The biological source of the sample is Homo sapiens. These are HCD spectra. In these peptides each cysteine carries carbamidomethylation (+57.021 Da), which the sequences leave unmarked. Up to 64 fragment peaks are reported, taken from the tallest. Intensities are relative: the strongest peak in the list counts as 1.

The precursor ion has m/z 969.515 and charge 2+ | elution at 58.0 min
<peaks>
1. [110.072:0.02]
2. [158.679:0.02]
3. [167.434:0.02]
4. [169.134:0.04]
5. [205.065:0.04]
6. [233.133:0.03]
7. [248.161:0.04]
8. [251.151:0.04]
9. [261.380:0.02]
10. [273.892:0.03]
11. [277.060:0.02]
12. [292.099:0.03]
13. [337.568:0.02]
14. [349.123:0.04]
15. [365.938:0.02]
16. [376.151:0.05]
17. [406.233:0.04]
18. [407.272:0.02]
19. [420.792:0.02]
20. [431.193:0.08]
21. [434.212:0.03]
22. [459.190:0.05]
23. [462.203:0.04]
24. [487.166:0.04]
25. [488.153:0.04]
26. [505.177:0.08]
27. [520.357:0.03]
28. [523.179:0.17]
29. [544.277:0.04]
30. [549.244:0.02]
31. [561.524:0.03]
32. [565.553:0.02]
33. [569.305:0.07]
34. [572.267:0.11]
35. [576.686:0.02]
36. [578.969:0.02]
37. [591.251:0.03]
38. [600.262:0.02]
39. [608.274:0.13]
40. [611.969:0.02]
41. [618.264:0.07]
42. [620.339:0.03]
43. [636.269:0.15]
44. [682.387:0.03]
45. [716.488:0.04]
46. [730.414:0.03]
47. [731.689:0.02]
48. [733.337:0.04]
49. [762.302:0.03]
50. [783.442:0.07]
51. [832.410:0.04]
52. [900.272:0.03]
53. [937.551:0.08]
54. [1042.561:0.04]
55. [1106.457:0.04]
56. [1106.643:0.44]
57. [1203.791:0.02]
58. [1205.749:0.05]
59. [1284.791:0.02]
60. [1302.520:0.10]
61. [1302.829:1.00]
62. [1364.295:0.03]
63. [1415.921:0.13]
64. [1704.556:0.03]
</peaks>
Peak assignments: y2+ 248.161 | internal SGM(ox) 292.099 | b5+ 376.151 | y4+ 406.233 | b6-H2O+ 505.177 | b6+ 523.179 | b7-CH4SO+ 572.267 | a7+ 608.274 | b7-H2O+ 618.264 | b7+ 636.269 | y6+ 682.387 | y10+ 1106.643
Possible sequences:
1) SSGSGM(ox)LPVPLLTIYSATK | high
Mods: oxidation on M6
Chemical formula: C86H144N20O28S
Theoretical neutral mass: 1937.0180 Da
Share of listed intensity explained: 32%
Backbone bonds with an ion: 7 of 18
Source protein: Very-long-chain 3-oxoacyl-CoA reductase (HSD17B12, Q53GQ0)
Protein's organism: Homo sapiens
Neutral mass: 1937.015 Da